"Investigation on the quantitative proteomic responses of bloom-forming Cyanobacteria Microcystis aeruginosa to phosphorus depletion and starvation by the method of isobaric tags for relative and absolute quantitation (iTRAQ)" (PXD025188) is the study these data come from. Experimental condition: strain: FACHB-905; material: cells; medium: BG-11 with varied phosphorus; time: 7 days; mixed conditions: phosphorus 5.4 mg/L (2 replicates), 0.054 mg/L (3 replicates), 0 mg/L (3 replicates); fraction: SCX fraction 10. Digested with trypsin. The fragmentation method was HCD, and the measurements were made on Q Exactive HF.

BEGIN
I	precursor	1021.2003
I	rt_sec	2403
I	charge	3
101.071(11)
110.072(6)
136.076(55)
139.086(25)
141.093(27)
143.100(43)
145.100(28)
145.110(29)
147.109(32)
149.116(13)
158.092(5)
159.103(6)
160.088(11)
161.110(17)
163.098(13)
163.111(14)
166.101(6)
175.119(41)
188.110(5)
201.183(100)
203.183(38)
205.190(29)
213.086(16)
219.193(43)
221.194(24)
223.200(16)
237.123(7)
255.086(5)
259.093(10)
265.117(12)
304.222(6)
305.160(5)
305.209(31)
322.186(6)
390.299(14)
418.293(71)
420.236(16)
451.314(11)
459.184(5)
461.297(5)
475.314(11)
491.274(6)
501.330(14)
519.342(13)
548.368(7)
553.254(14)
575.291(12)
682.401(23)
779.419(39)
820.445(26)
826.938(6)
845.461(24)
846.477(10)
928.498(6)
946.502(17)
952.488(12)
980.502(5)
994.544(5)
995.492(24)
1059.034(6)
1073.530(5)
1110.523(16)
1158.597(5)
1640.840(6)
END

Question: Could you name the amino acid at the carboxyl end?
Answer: Arginine, symbol R.

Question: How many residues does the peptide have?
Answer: The peptide is 20 residues long.

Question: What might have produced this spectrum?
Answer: (itraq8)-LTYYTPDYTPK(itraq8)DTDLLAC(cam)FR
Assignment confidence: 0.99

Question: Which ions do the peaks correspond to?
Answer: 175.119 is y1 | 322.186 is y2 | 553.254 is y4 | 779.419 is y6 | 995.492 is y8 | 1110.523 is y9 | 820.445 is y11++ | 952.488 is y13++ | 418.293 is b1 | 519.342 is b2 | 682.401 is b3 | 845.461 is b4 | 946.502 is b5 | 1158.597 is b7 | 158.092 is y1-NH3 | 305.160 is y2-NH3 | 501.330 is b2-H2O | 928.498 is b5-H2O | 390.299 is a1 | 136.076 is imm Y | 305.209 is tag ion

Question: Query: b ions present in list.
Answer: b1, b2, b3, b4, b5 and b7.

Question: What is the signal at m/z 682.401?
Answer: mz=682.401; ion=b3; description=the first 3 residues (LTY), charge 1+

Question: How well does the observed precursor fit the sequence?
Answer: The computed m/z is 1021.1982; the error is therefore +2.1 ppm.